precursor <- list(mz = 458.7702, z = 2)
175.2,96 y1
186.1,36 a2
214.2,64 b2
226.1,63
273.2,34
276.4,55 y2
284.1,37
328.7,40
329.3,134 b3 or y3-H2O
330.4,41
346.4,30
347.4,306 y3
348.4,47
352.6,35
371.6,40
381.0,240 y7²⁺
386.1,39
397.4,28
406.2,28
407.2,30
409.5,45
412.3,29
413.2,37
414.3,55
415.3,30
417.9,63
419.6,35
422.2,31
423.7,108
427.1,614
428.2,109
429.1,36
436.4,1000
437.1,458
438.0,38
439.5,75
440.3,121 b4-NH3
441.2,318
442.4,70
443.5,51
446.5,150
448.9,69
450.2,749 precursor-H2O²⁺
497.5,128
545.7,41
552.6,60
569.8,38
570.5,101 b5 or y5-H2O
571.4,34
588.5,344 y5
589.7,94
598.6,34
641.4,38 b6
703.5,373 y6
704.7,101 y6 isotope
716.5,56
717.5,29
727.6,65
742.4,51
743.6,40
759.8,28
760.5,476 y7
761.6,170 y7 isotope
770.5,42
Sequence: [+57.0215]-VGDKIATR
Conf.: probable
Next best: none found
Calculated monoisotopic mass: 915.5138 Da | Precursor error: +13.2 ppm | Bonds covered: 6 of 7 | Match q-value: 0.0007 | Organism: Mus musculus | Precursor neutral mass: 915.526 Da

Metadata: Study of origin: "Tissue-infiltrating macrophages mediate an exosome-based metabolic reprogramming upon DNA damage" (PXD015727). The sample analysed here came from Mus musculus. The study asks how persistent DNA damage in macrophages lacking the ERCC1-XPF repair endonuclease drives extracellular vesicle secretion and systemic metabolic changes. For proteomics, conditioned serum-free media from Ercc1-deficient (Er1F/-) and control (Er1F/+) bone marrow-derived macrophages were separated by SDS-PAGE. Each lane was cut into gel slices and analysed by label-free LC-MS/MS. The sample: run type: fraction series; material: bone marrow-derived macrophage conditioned medium; medium: serum-free medium; time: 24 hours culture; extract: SDS-PAGE gel slices, in-gel trypsin digest. Protease: trypsin. The mass spectrometer used for acquisition was LTQ Orbitrap. Fragments were measured at unit resolution, so match them within 0.5 m/z.